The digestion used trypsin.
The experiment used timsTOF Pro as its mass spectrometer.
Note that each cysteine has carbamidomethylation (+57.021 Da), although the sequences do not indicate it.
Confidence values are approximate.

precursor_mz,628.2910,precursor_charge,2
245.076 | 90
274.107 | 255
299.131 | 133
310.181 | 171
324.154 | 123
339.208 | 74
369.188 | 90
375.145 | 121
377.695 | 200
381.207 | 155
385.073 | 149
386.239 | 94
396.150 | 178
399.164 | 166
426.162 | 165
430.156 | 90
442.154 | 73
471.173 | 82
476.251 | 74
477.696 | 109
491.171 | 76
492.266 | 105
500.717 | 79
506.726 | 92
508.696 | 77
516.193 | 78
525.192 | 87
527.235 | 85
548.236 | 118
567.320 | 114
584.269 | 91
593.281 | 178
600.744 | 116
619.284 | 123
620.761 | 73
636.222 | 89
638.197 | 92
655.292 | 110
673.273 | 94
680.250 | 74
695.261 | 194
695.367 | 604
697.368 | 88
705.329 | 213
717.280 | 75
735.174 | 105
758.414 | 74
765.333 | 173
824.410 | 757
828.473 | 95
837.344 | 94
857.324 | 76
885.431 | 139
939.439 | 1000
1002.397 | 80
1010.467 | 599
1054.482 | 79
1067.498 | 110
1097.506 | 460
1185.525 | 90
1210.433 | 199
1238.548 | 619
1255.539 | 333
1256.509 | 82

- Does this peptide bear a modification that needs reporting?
  No modification to report.

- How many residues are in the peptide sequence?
  A total of 13 residues.

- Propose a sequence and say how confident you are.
  #1 ASSADEGASVAYK (99%)

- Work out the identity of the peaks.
  299.131,b4-H2O
310.181,y2
381.207,y3
567.320,y5
584.269,y12-NH3++
619.284,p-H2O++
695.367,y7
824.410,y8
939.439,y9
1010.467,y10
1097.506,y11

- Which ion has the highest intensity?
  The peak at m/z 939.439 is the ion y9, which here means the last 9 residues (DEGASVAYK), charge 1+.

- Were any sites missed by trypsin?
  There are none.

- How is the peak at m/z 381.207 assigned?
  At m/z 381.207 the ion is y3, which denotes the last 3 residues (AYK), charge 1+.